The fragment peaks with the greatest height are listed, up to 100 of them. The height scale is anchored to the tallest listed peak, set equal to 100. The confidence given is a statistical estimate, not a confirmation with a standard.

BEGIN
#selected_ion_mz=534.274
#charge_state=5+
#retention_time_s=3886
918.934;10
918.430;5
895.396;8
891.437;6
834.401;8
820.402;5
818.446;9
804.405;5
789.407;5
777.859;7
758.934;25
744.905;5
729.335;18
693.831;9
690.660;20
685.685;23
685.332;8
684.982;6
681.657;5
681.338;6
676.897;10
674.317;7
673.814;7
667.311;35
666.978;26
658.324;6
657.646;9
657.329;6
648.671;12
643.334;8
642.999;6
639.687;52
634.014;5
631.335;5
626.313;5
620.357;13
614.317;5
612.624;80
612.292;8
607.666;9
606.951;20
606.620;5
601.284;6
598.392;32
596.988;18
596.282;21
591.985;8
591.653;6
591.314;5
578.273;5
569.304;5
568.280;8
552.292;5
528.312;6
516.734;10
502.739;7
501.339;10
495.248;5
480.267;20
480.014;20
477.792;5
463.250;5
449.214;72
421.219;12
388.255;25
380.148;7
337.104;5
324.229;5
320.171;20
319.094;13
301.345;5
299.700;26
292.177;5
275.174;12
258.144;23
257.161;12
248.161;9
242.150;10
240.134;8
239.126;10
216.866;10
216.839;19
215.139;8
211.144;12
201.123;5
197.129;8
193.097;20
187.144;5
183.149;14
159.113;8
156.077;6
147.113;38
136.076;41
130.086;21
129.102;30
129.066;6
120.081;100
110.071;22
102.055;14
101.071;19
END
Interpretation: RYEFQGNHFQVTRGDYAPILQK
Estimated confidence: 0.50
Not ruled out: RYEFQGNHFQVTRGDYAPIIQK, probability 0.50
Measured neutral mass: 2666.334 Da
Fragment ions (first sequence): 147.113 y1 | 275.174 y2 | 388.255 y3 | 501.339 y4 | 598.392 y5 | 299.700 y5^2+ | 744.905 y13^2+ | 818.446 y14^2+ | 591.653 y15^3+ | 648.671 y17^3+ | 320.171 b2 | 449.214 b3 | 596.282 b4 | 516.734 b8^2+ | 918.430 b15^2+ | 612.624 b15^3+ | 666.978 b16^3+ | 690.660 b17^3+ | 129.102 y1-H2O | 130.086 y1-NH3 | 257.161 y2-H2O | 258.144 y2-NH3 | 578.273 b4-H2O | 292.177 a2 | 421.219 a3 | 183.149 int(PI-CO) | 201.123 int(VT) | 211.144 int(PI) | 242.150 int(LQ) | 324.229 int(PIL) | 101.071 immonium Q | 102.055 immonium E | 110.071 immonium H | 120.081 immonium F | 136.076 immonium Y | 591.985 y15^3+ isotope | 667.311 b16^3+ isotope | 918.934 b15^2+ isotope

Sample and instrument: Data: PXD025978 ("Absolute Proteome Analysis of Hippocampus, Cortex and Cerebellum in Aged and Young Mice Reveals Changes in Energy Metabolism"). Source organism: Mus musculus. Sample conditions: strain: C57BL/10J; extract: SDS lysate, MED FASP LysC and trypsin digest. Protein cleavage by trypsin. Fragmentation was carried out by HCD, with Q Exactive HF as the instrument.